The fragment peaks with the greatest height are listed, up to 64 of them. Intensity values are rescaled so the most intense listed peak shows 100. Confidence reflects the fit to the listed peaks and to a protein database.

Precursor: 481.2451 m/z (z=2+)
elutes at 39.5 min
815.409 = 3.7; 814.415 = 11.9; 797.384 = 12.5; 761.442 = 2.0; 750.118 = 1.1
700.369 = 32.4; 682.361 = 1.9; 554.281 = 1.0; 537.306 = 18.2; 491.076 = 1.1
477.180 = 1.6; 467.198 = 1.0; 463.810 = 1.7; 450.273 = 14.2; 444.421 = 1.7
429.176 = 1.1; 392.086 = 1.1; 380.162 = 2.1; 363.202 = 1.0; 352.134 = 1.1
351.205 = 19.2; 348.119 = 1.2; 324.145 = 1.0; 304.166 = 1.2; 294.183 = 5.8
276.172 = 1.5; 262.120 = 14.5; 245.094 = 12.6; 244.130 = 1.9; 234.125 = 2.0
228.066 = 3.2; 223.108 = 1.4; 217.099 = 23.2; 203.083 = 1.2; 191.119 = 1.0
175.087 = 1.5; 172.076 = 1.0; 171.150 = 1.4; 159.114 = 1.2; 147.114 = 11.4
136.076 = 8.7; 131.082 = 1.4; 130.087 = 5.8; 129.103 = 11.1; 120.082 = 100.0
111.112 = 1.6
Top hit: FNYSVGFK, confident
Calculated monoisotopic mass: 960.4705 Da | Share of listed intensity explained: 82% | Bond coverage: 7 of 7 | Protein: Amyloid beta A4 precursor protein-binding family B member 1-interacting protein (APBB1IP, Q7Z5R6) | Protein positions: 43-50 | Order taken from the database: none
Ions assigned: 120.082 is immonium F, 700.369 is y6, 351.205 is y3, 537.306 is y5, 262.120 is b2, 450.273 is y4, 245.094 is b2-NH3, 797.384 is y7-NH3, 814.415 is y7, 147.114 is y1, 129.103 is y1-H2O, 136.076 is immonium Y, 130.087 is y1-NH3, 294.183 is y2, 234.125 is a2, 682.361 is y6-H2O, 244.130 is int SVG, 276.172 is y2-H2O, 304.166 is int VGF

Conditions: In terms of species, the sample is from Homo sapiens. Fragmentation method: HCD.